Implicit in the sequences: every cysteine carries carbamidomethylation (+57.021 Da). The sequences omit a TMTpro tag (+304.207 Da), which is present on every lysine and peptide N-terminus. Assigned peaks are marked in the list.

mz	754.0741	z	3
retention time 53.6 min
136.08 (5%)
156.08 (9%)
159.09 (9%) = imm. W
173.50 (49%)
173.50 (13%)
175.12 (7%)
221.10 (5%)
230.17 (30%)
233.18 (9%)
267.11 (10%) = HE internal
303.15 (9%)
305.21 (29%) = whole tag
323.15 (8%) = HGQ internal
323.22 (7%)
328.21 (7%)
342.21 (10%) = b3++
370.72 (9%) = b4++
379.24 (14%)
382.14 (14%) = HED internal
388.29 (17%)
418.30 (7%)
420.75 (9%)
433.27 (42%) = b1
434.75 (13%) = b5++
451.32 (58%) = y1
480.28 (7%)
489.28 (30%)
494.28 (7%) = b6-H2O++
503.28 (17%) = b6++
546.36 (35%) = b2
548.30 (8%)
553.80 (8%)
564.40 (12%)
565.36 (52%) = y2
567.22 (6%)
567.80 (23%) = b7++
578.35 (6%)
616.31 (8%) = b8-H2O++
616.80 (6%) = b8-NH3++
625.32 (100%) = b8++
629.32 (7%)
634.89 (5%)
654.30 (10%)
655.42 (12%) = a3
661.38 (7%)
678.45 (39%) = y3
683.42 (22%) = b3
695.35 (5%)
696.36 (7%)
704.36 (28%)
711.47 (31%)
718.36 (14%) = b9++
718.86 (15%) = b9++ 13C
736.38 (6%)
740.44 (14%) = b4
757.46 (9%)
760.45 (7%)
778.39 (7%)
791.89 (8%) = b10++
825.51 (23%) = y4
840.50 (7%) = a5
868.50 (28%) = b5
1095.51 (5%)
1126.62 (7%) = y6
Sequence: QLHGQHEDWFINK
Probability correct: 99%
Chemical formula: C91[13C]14H156N24[15N]4O27 | Theoretical neutral mass: 2259.2046 Da | Mass error: -1.8 ppm | Intensity explained: 61% | Bonds covered: 12 of 12 | Species: Rattus norvegicus | Stretches of unproven order: none

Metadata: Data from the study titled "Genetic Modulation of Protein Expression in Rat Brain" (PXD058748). Sample organism: Rattus norvegicus. Conditions of this sample: material: whole brain. Digestion was done with trypsin. Instrument used: Orbitrap Fusion. Fragmentation used: HCD.